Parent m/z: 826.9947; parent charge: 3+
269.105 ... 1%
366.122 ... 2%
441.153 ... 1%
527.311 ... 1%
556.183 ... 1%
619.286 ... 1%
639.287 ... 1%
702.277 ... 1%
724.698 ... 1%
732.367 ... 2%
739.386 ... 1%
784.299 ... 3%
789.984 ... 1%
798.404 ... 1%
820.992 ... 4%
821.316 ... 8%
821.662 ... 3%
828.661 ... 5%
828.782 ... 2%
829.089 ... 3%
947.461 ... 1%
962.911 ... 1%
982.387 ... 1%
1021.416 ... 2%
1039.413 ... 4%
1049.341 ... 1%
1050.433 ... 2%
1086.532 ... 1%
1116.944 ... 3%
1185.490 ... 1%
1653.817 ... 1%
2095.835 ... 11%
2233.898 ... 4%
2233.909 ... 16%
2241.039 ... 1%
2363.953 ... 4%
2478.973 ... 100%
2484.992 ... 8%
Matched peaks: 366.122 = b3-18, 441.153 = b4, 556.183 = b5, 619.286 = y6, 732.367 = y7, 820.992 = precursor-18^3, 821.316 = precursor-17^3, 982.387 = y9, 1021.416 = y10-18, 1039.413 = y10, 1049.341 = b9, 1116.944 = y20^2, 2095.835 = y19, 2363.953 = y21
Call: DMHGDSEYNIMFGPDIC[+57.0215]GPGTK and a calcium ion in place of two protons (+37.947 Da), position not fixed by the fragments (prob. 40%)
Precursor neutral mass: 2477.962 Da

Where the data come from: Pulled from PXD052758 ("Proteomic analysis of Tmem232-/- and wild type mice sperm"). Derived from Mus musculus. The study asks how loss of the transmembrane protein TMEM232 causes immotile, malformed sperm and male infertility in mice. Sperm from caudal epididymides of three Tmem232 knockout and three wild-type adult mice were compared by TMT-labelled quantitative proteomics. Experimental condition: material: sperm from caudal epididymis; time: 8 weeks old; multiplexed genotypes: Tmem232 knockout and wild type. Proteins were proteolysed with trypsin. The spectra were recorded on timsTOF Pro. Where isotope peaks gave a fragment's charge, it was converted to its singly charged m/z.